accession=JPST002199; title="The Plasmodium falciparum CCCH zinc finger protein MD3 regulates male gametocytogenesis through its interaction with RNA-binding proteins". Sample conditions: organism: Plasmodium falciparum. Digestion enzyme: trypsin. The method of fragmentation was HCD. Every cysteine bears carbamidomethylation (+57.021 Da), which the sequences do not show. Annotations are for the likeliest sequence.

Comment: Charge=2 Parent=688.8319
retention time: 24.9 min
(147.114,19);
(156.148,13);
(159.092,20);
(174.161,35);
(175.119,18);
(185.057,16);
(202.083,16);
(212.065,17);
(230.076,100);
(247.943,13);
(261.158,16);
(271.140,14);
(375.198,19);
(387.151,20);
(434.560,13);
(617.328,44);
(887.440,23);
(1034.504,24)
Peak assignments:
| m/z | ion |
|---|---|
| 147.11 | y1+ |
| 202.08 | a2+ |
| 212.07 | b2-H2O+ |
| 230.08 | b2+ |
| 261.16 | y2+ |
| 375.20 | y3+ |
| 887.44 | y8+ |
| 1034.50 | y9+ |
First choice: DNIFNGNNLNNK - 0.99
Measured neutral mass: 1375.649 Da; Order taken from the database: D1-N2, N5-L9